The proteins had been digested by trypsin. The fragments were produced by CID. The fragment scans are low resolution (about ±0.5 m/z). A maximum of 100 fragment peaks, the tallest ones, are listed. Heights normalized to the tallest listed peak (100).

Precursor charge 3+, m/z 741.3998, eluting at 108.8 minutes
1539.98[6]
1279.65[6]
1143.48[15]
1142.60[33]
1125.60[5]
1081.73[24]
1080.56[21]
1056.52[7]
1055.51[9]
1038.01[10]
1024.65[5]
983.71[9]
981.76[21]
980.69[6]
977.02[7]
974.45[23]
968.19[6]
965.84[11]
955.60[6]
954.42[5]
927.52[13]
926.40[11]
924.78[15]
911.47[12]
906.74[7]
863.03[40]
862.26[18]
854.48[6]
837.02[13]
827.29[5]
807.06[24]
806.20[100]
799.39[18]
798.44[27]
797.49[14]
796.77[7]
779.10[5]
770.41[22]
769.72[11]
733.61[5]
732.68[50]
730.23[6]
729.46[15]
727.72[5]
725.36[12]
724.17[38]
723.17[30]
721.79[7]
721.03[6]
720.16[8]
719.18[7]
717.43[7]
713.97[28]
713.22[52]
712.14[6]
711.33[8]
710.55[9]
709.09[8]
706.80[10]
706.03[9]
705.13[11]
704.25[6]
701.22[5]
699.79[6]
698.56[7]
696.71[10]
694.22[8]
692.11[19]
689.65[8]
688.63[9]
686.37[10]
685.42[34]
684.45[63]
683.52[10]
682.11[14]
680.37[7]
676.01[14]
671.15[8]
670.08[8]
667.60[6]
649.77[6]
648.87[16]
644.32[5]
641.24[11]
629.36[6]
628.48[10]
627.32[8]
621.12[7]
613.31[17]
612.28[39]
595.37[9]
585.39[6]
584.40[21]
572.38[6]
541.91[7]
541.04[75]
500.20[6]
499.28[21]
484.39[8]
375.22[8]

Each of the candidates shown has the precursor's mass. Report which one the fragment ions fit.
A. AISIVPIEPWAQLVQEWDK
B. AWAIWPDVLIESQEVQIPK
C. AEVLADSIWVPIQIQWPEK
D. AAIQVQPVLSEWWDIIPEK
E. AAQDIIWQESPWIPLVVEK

Result: E, AAQDIIWQESPWIPLVVEK.

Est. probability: 0.99
Annotated peaks:
y3	375.22
b5	499.28
b5 M+1	500.20
y9 2+	541.04
y10 2+ or a6	584.40
b6-NH3	595.37
b6	612.28
b6 M+1	613.31
y11 2+	648.87
y6	684.45
y6 M+1	685.42
y12 2+ or b12 2+	713.22
y7	797.49
b7	798.44
y13 2+	806.20
b16 2+	924.78
b8	926.40
y8	983.71
b9	1055.51
b9 M+1	1056.52
y9	1080.56
b10	1142.60
b10 M+1	1143.48